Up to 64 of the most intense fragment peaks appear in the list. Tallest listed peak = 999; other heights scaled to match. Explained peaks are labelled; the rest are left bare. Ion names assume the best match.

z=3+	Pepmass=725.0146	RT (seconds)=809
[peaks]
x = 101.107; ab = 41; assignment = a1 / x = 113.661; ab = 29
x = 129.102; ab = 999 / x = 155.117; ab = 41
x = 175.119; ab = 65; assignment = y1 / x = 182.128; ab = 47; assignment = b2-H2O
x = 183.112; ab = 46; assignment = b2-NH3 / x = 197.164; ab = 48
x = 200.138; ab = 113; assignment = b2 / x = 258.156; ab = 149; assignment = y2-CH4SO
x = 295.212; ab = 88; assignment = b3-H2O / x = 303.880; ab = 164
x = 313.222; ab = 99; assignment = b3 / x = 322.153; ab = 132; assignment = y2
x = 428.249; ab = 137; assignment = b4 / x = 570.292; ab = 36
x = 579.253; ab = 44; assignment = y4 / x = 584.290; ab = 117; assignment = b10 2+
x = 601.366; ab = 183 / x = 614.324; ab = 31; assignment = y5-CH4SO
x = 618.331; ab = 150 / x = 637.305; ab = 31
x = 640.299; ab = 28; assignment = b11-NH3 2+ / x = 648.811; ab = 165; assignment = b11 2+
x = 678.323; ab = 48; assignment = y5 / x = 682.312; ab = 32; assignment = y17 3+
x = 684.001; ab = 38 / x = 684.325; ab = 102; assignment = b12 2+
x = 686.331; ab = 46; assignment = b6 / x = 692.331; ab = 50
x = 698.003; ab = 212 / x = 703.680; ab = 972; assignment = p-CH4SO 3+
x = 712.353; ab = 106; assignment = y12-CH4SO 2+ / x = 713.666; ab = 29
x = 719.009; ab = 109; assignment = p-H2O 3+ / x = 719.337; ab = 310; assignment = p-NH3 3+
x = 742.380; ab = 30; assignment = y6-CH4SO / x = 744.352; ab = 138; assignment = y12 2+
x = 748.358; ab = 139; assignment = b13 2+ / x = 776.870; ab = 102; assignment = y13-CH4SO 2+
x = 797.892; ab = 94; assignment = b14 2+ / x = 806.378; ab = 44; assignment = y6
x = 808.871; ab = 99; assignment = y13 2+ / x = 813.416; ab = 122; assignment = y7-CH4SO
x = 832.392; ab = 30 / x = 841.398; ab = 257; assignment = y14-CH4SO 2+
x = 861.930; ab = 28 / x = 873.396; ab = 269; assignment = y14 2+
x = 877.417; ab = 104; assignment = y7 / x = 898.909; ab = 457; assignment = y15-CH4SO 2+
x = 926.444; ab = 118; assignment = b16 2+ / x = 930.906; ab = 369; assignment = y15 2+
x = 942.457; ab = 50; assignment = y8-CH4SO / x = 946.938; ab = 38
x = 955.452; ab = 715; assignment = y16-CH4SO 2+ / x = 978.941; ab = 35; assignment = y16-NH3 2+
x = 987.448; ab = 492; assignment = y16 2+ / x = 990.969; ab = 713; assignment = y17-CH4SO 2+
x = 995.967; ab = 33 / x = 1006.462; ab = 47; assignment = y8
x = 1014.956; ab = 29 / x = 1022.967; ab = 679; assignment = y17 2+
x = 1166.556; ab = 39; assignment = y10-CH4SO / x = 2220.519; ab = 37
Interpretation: KALDEETRSHEAQVQEM(+15.99)R, high, 99%
Modifications: oxidation on M17 | Calculated monoisotopic mass: 2172.0229 Da | Precursor error: -0.4 ppm | Source protein: Myosin-11 (MYH11, P35749) | Position in protein: 1181-1198 | Neutral mass: 2172.022 Da

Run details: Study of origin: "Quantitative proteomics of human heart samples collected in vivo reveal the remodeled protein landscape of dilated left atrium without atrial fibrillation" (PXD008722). Sample origin: Homo sapiens. Experimental condition: material: right atrium biopsy; clinical group: mitral valve regurgitation; fraction: 12. The enzyme used for digestion was trypsin. Instrument used: Q Exactive. Fragmentation used: HCD.